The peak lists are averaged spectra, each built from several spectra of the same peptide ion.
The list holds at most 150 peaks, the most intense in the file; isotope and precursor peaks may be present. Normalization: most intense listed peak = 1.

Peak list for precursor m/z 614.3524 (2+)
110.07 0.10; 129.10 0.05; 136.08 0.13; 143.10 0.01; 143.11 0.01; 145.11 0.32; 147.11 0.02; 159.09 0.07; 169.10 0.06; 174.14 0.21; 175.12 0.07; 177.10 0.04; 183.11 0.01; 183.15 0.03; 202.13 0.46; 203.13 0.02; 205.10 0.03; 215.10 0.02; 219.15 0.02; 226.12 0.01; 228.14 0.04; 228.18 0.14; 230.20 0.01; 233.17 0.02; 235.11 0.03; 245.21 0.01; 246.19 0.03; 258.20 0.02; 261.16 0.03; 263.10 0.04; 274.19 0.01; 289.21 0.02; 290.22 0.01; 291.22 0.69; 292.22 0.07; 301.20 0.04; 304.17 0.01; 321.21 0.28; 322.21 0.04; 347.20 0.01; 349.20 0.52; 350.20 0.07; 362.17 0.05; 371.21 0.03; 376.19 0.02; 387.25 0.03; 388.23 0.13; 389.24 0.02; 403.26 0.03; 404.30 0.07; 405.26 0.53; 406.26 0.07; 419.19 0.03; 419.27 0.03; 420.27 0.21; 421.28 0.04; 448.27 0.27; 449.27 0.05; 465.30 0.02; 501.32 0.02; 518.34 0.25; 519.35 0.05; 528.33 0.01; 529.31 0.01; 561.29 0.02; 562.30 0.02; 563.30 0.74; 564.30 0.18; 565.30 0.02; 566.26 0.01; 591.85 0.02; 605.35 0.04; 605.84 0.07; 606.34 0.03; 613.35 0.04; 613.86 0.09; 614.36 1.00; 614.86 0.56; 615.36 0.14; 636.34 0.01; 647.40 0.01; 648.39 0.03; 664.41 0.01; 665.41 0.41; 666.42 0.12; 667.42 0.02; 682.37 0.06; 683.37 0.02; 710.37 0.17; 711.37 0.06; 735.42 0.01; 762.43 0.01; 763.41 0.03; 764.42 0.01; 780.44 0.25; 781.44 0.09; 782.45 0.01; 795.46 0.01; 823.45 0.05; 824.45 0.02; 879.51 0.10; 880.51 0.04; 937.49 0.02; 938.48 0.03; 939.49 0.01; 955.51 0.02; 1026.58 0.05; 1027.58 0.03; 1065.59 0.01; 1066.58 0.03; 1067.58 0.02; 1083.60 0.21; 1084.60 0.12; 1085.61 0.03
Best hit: [+144.1021]-GFVDFLNK[+144.1021]
Estimated probability: 99%
Mods: an iTRAQ 4-plex tag on the N-terminus and an iTRAQ 4-plex tag on K8
Molecular formula: C53[13C]6H90N12[15N]2O14
Backbone bonds with an ion: 7 of 7
Order taken from the database: none
Fragment annotation: y(1) at 291.22, y(2) at 405.26, y(3) at 518.34, y(4) at 665.41, y(5) at 780.44, y(6) at 879.51, y(7) at 1026.58, b(1) at 202.13, b(2) at 349.20, b(3) at 448.27, b(4) at 563.30, b(5) at 710.37, b(6) at 823.45, b(7) at 937.49, y(1)-NH3 at 274.19, y(2)-H2O at 387.25, y(2)-NH3 at 388.23, y(3)-NH3 at 501.32, y(4)-H2O at 647.40, y(4)-NH3 at 648.39, y(5)-H2O at 762.43, y(5)-NH3 at 763.41, a(1) at 174.14, a(2) at 321.21, a(3) at 420.27, a(5) at 682.37, a(6) at 795.46, precursor-H2O^2+ at 605.35, precursor-NH3^2+ at 605.84, precursor^2+ at 614.36, int VD at 215.10, int LN at 228.14, int FL-CO at 233.17, int DF-CO at 235.11, int FL at 261.16, int DF at 263.10, int FVD at 362.17, int DFL at 376.19, cleaved tag at 145.11, b(1) iso1 at 203.13, y(1) iso1 at 292.22, a(2) iso1 at 322.21, b(2) iso1 at 350.20, y(2)-NH3 iso1 at 389.24, y(2) iso1 at 406.26, a(3) iso1 at 421.28, b(3) iso1 at 449.27, y(3) iso1 at 519.35, b(4) iso1 at 564.30, b(4) iso2 at 565.30, precursor-NH3^2+ iso1 at 606.34, precursor^2+ iso1 at 614.86, precursor^2+ iso2 at 615.36, y(4) iso1 at 666.42, y(4) iso2 at 667.42, a(5) iso1 at 683.37, b(5) iso1 at 711.37, y(5)-NH3 iso1 at 764.42, y(5) iso1 at 781.44, y(5) iso2 at 782.45, b(6) iso1 at 824.45, y(6) iso1 at 880.51, y(7) iso1 at 1027.58

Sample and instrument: Material from Plasmodium falciparum was analysed. Acquired with HCD fragmentation.